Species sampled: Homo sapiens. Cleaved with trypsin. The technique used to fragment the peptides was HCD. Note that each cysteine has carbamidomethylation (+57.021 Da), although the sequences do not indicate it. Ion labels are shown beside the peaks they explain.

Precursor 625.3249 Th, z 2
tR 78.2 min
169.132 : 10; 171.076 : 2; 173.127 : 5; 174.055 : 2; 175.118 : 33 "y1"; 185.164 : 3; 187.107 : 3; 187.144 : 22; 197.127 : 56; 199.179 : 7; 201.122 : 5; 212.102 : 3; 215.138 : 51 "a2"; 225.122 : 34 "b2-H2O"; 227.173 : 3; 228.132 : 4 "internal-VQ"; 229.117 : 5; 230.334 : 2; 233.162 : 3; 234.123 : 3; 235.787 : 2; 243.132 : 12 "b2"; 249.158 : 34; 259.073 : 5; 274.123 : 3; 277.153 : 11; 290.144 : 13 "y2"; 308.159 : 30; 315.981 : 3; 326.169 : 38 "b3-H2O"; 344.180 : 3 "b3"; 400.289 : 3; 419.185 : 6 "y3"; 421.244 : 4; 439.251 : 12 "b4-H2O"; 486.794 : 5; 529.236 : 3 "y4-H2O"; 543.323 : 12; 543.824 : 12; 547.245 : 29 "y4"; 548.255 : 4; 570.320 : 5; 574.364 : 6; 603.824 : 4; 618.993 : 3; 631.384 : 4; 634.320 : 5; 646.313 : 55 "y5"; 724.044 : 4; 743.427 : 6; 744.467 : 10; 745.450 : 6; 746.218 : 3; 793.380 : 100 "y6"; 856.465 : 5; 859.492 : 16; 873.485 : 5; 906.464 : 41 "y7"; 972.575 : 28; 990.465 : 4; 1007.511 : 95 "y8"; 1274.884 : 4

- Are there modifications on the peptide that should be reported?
  Affirmative: acetylation on the N-terminus.

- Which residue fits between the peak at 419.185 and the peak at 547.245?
  The residue mass of glutamine (Q) is 128.059, which matches the gap of 128.060.

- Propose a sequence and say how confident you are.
  (+42.01)-SITLFVQEDR
ID confidence: 0.99

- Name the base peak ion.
  The signal at m/z 793.380 corresponds to y6, namely the last 6 residues (FVQEDR), charge 1+.

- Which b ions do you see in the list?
  b2 and b3.